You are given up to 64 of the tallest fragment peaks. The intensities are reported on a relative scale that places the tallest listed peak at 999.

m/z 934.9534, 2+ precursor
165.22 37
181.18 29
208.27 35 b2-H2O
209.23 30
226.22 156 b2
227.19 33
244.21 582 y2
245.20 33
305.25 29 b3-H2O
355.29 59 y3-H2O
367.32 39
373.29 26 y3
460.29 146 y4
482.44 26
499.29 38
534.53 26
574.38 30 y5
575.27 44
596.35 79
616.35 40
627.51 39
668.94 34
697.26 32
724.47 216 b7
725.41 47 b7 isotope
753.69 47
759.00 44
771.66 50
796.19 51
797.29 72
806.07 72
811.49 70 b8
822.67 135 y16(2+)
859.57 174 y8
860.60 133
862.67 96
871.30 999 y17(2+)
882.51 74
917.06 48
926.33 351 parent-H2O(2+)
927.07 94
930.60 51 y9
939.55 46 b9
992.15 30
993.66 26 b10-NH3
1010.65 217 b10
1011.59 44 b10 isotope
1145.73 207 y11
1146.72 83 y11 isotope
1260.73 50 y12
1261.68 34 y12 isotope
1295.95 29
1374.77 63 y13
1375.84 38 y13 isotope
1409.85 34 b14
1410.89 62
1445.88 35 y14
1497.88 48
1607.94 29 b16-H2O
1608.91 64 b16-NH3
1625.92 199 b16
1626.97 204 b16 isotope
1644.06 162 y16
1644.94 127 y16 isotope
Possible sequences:
1. KPPTANN(deam)SQAPSTNSEPK - 0.95
Modified residues: deamidation on N7 | Precursor mass error: +0.6 ppm | Share of listed intensity explained: 76% | Backbone bonds with an ion: 13 of 17 | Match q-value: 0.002 | Protein's organism: Homo sapiens | Neutral mass: 1867.892 Da | Stretches of unproven order: P3-T4, P11-T13, P17-K18

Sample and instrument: Organism(s): Homo sapiens. Conditions of this sample: strain: HEK293T; material: cells; treatment: tandem affinity purification with SFB-TLK1 bait; extract: streptavidin and S-protein affinity purified complexes. The enzyme used for digestion was trypsin. Note that the instrument was Orbitrap Fusion Lumos. Low-resolution MS/MS; allow 0.5 m/z on fragment masses.